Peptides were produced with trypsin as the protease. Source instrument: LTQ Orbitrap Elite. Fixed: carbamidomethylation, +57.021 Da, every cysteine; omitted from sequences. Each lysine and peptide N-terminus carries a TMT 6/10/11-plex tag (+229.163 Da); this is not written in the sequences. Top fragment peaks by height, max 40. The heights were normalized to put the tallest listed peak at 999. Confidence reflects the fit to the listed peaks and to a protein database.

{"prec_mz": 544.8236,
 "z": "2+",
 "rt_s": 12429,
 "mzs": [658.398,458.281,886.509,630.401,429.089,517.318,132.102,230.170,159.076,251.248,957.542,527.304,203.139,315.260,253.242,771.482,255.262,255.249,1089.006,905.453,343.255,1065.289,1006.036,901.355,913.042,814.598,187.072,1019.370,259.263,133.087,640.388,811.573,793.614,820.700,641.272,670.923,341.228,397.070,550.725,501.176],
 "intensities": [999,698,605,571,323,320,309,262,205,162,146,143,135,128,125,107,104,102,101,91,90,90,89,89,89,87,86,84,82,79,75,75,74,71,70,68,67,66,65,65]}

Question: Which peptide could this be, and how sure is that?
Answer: IDSLLDAL - near certain

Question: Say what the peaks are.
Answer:
ion	m/z
y1	132.102
internal DA-CO	159.076
internal DA	187.072
y2	203.139
cleaved tag	230.170
a1	315.260
b1	343.255
b2	458.281
a3	517.318
b3-H2O	527.304
a4	630.401
b4-H2O	640.388
b4	658.398
b5	771.482
b6	886.509
b7	957.542

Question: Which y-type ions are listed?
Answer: y1 and y2.